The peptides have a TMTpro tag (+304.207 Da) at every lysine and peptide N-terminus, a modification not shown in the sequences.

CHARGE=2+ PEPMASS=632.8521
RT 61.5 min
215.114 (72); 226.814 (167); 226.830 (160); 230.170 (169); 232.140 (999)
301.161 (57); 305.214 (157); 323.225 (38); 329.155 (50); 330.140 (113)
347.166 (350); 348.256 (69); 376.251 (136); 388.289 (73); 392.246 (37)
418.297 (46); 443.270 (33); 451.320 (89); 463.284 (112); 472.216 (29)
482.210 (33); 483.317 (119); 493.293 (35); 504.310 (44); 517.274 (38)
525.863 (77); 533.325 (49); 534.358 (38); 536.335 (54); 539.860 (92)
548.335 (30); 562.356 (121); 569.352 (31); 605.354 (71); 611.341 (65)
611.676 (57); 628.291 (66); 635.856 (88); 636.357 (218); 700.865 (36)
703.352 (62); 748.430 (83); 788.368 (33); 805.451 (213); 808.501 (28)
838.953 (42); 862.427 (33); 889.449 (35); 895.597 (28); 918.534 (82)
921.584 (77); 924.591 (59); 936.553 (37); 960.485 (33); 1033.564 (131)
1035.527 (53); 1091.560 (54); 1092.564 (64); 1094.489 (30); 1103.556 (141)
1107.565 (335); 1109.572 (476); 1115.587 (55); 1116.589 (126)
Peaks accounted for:
* 232.140 = y2
* 347.166 = y3
* 517.274 = y5
* 703.352 = y6
* 889.449 = y8
* 376.251 = b1
* 463.284 = b2
* 562.356 = b3
* 748.430 = b4
* 805.451 = b5
* 918.534 = b6
* 1033.564 = b7
* 215.114 = y2-NH3
* 329.155 = y3-H2O
* 330.140 = y3-NH3
* 348.256 = a1
* 534.358 = a3
* 472.216 = int(WGIN(deam))
* 305.214 = whole tag
Proposed peptide: ASVWGIN(deam)GR, 99%
Elemental formula: C50[13C]7H90N14[15N]2O16
Mass error: +0.0 ppm
Order taken from the database: G8-R9

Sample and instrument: The proteins underwent trypsin digestion. These spectra were measured on Orbitrap Fusion Lumos.